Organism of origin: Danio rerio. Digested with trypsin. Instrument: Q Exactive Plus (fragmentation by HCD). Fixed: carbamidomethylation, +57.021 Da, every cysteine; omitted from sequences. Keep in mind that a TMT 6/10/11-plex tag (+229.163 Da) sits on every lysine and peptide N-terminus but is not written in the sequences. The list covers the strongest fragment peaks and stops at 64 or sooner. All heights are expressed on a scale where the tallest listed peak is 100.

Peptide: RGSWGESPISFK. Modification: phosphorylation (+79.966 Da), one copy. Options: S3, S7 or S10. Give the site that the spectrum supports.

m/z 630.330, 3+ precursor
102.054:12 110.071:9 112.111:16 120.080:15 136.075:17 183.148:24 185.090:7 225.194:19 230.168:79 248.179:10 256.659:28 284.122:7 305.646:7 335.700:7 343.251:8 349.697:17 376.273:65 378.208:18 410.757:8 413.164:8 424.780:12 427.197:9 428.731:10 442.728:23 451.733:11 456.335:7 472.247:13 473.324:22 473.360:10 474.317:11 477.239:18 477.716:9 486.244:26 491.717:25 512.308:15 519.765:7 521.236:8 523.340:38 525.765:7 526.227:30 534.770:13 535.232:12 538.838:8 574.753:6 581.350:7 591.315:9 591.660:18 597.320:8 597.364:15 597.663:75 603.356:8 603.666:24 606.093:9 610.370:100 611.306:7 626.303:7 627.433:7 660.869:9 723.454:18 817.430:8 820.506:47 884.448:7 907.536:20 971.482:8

The assignment to S3 agrees with b5^2+ at 427.197, b6^2+ at 491.717 and y6 at 907.536, while the assignment to S7 does not. Modification at S3 explains b6^2+ at 491.717, y3 at 610.370 and y5 at 820.506; modification at S10 does not. It sits on S3: RGS[Phospho]WGESPISFK.

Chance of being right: 0.99
Identified fragments: E immonium = 102.054, F immonium = 120.080, internal SP = 185.090, whole tag = 230.168, b3-H3PO4^2+ = 256.659, b3^2+ = 305.646, b4-H3PO4^2+ = 349.697, y1 = 376.273, b5-H3PO4^2+ = 378.208, y5^2+ = 410.757, b5^2+ = 427.197, b6-H3PO4^2+ = 442.728, b7-H3PO4^2+ = 486.244, b6^2+ = 491.717, b3-H3PO4 = 512.308, y2 = 523.340, b7-H2O^2+ = 526.227, b8-H3PO4^2+ = 534.770, b7^2+ = 535.232, b8-H2O^2+ = 574.753, b9-H3PO4^2+ = 591.315, parent-H3PO4^3+ = 597.663, y3 = 610.370, y4 = 723.454, y5 = 820.506, b6-H3PO4 = 884.448, y6 = 907.536, b7-H3PO4 = 971.482